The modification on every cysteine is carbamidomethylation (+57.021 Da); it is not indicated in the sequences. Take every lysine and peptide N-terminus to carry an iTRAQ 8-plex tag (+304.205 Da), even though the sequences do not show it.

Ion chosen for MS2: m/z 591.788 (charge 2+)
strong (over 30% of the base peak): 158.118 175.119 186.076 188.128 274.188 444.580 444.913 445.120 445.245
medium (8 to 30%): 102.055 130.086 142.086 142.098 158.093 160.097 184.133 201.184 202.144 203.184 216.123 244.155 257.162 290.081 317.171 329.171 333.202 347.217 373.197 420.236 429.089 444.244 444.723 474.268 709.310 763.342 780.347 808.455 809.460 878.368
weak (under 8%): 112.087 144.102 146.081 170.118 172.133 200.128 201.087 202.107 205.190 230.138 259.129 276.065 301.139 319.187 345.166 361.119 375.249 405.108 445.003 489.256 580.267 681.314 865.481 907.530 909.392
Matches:
1. DCEAEVR (confidence 99%)
Mods: only the fixed ones
Molecular formula: C40[13C]7H79N14[15N]O18S
Monoisotopic mass: 1181.5653 Da
Explained intensity: 24%
Neutral mass: 1181.561 Da
Stretches of unproven order: none
Fragment assignments: 102.055: E immonium | 112.087: R-NH3 immonium | 158.093: y1-NH3 | 175.119: y1 | 257.162: y2-NH3 | 274.188: y2 | 361.119: internal CEA | 420.236: b1 | 474.268: y4 | 580.267: b2 | 681.314: a3 | 709.310: b3 | 763.342: y6 | 780.347: b4 | 909.392: b5

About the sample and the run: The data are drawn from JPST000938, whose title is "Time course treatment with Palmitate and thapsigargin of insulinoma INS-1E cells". The sample was obtained from Rattus rattus. Recorded for this sample: material: INS-1E insulinoma cells; strain: INS-1E. Peptides were generated by digestion with trypsin. Instrument: LTQ Orbitrap Velos, HCD.